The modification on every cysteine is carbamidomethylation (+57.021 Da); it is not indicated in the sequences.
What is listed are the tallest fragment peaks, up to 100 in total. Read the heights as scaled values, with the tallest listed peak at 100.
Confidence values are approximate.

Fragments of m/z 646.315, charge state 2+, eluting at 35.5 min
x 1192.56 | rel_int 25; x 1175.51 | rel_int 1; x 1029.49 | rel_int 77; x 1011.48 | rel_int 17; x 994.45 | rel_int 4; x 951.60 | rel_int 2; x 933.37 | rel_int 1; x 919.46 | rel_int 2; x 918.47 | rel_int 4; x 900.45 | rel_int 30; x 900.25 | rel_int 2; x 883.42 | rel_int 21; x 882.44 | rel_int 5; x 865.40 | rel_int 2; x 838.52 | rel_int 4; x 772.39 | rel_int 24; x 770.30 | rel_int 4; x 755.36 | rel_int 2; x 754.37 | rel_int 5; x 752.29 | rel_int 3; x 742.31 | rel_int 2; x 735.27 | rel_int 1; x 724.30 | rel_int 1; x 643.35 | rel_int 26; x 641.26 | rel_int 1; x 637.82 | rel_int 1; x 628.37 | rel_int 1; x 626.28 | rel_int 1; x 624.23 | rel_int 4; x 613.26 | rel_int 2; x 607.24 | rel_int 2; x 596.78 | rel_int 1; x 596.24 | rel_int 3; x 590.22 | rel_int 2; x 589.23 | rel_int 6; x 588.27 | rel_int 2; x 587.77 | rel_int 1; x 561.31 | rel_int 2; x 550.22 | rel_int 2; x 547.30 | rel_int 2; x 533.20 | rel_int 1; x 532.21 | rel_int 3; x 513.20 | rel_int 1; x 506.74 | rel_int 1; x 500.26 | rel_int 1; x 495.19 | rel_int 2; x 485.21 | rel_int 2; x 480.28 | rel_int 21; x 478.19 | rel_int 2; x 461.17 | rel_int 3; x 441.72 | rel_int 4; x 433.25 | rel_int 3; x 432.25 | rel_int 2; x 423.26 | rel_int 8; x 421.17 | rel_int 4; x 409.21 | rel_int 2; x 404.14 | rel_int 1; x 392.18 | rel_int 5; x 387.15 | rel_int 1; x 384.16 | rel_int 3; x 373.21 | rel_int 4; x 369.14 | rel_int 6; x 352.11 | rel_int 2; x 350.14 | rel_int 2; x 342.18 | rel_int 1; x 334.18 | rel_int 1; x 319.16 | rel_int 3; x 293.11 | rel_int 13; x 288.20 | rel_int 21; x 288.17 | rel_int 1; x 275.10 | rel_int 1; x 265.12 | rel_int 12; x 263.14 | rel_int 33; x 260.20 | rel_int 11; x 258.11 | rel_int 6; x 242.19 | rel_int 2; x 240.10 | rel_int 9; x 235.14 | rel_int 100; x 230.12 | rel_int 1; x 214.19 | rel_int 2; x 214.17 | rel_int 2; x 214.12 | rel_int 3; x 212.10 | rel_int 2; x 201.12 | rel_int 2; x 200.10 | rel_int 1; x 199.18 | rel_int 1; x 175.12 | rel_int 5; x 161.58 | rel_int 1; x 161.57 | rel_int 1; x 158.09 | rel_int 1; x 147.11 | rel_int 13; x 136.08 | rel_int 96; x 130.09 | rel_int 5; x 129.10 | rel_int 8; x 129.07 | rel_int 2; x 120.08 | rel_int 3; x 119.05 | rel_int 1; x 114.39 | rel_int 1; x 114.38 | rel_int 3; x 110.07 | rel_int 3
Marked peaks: 147.11: y1, 260.20: y2, 423.26: y3, 480.28: y4, 643.35: y5, 772.39: y6, 900.45: y7, 1029.49: y8, 1192.56: y9, 596.78: y9^2, 263.14: b2, 392.18: b3, 129.10: y1-H2O, 130.09: y1-NH3, 242.19: y2-H2O, 754.37: y6-H2O, 755.36: y6-NH3, 882.44: y7-H2O, 883.42: y7-NH3, 441.72: y7-H2O^2, 1011.48: y8-H2O, 506.74: y8-NH3^2, 587.77: y9-H2O^2, 588.27: y9-NH3^2, 235.14: a2, 230.12: int(EQ-CO), 240.10: int(EQ-H2O), 258.11: int(EQ), 265.12: int(YE-CO), 275.10: int(YE-H2O), 293.11: int(YE), 334.18: int(GYL), 350.14: int(EYG), 369.14: int(EQE-H2O), 384.16: int(YGY), 387.15: int(EQE), 421.17: int(YEQ), 478.19: int(QEYG), 513.20: int(EYGY), 550.22: int(YEQE), 136.08: imm. Y
Call: VYEQEYGYLK
Assignment confidence: 0.99
Other contenders: none
Mods: none; Chemical formula: C61H86N12O19; Calculated monoisotopic mass: 1290.6132 Da; Bonds covered: 9 of 9; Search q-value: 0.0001; Neutral mass: 1290.615 Da
Looks chimeric with: AAAQIGITAVHIK (2+), giving 214.12: b3, 342.18: b4, 838.52: y8, 951.60: y9

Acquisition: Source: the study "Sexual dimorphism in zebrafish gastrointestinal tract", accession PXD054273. Sampled organism(s): Danio rerio. Conditions of this sample: material: gastrointestinal tract. Digestion was done with trypsin. Run on Q Exactive HF, fragmented with HCD.